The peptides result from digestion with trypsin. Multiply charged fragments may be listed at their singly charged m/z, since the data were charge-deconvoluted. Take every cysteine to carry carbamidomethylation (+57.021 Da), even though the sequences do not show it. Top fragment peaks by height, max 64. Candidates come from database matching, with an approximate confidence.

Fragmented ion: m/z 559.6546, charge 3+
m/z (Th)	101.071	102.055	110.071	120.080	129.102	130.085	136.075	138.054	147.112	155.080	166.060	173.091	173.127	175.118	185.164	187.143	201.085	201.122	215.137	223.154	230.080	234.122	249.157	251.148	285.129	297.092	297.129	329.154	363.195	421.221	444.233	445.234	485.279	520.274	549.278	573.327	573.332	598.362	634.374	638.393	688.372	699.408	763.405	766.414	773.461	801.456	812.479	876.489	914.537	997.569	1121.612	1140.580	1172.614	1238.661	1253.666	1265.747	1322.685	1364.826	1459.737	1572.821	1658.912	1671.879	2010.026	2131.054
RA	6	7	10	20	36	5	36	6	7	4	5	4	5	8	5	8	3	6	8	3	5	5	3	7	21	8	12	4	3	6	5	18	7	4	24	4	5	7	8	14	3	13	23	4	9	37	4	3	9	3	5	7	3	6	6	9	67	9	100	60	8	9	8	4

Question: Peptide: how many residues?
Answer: Number of residues: 14.

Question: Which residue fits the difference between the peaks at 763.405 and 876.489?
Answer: The match is leucine or isoleucine (L/I): gap 113.084, residue mass 113.084.

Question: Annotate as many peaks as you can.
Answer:
175.118 y1
421.221 y3
549.278 y4
763.405 y6
876.489 y7
520.274 y8 2+
201.122 b2
638.393 b6
801.456 b7
914.537 b8
485.279 y4-CH4SO
598.362 y5-CH4SO
699.408 y6-CH4SO
997.569 b9-H2O
173.127 a2
773.461 a7
101.071 Imm-Q
136.075 Imm-Y

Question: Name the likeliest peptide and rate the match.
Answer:
1. ISRLPAYLTIQM[Oxidation]VR	0.99

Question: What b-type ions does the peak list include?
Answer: b2, b6, b7 and b8.

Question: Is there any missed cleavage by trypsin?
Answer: 1 altogether: after R3.